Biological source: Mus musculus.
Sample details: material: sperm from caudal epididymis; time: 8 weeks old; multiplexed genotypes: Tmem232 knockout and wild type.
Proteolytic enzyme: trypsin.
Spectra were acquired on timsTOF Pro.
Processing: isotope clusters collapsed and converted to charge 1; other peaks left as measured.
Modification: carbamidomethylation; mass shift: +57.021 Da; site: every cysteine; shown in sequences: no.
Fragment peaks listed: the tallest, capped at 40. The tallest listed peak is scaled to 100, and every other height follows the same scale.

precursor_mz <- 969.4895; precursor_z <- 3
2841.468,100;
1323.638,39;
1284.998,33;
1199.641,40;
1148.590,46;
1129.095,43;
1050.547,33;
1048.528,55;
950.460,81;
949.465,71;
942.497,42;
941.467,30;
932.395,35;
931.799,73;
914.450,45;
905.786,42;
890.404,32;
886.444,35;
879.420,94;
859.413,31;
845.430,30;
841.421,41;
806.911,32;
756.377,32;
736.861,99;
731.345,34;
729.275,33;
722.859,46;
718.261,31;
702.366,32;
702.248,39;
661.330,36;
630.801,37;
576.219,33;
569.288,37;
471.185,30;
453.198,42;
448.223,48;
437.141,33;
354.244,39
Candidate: ICEFLGRPLGEEALSSVVAHSAFAAM[Oxidation]K (prob. 60%); other (prob. 40%)
Measured neutral mass: 2905.447 Da
Fragment annotation:
| m/z | ion |
|---|---|
| 661.33 | y(13)²⁺ |
| 736.86 | b(13)²⁺ |
| 859.41 | b(7)-NH3 |
| 931.80 | y(26)³⁺ |
| 949.47 | y(9) |
| 950.46 | y(9) M+1 |
| 1048.53 | y(10) |